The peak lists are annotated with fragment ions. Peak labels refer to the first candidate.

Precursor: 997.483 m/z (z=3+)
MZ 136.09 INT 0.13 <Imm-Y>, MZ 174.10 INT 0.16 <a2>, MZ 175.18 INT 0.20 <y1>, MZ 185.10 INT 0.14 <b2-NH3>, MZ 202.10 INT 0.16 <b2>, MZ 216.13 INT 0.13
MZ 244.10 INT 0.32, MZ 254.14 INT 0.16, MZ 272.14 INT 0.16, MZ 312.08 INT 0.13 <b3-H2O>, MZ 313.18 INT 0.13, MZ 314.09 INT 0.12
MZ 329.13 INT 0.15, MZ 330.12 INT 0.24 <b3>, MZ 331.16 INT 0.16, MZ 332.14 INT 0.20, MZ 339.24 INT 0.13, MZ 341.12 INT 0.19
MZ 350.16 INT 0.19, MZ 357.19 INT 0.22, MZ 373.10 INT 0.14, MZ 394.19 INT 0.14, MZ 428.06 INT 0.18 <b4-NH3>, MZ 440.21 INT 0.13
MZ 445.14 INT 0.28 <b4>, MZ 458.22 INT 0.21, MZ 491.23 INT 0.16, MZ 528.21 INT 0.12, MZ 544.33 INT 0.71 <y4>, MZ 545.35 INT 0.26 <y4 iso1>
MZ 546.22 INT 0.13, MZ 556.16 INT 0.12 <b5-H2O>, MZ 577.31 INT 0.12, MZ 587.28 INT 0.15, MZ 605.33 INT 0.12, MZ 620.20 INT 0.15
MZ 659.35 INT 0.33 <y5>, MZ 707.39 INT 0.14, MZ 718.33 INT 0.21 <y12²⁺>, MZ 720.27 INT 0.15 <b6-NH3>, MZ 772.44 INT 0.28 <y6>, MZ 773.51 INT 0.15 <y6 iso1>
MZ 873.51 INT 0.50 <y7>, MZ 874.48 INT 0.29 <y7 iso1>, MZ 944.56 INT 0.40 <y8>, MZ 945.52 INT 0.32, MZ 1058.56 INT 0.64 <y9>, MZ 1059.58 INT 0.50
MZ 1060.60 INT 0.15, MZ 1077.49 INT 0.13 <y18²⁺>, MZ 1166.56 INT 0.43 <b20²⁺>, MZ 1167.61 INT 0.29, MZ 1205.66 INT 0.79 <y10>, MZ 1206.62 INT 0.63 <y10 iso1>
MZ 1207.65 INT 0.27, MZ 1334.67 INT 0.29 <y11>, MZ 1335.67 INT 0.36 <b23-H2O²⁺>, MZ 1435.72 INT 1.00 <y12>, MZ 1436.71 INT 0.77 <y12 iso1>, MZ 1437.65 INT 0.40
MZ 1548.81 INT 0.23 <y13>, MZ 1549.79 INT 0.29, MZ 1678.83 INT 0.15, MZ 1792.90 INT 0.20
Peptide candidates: {"NSQDEYTFTINELTEFNATLDQIKR": 0.99}
Modified residues: none
Calculated monoisotopic mass: 2989.4305 Da
Protein match: Peptidase-like (Tery_1892, Q114C6)
Location: 518-542
Protein's organism: Trichodesmium erythraeum
Stretches of unproven order: N1-S2, E5-T7, F8-E12, Q22-K24

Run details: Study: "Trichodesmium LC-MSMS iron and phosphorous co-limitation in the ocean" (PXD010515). The material is from Trichodesmium erythraeum IMS101. The peptides come from proteins digested with trypsin. Acquired on Orbitrap Fusion. Low-resolution MS/MS; allow 0.5 m/z on fragment masses.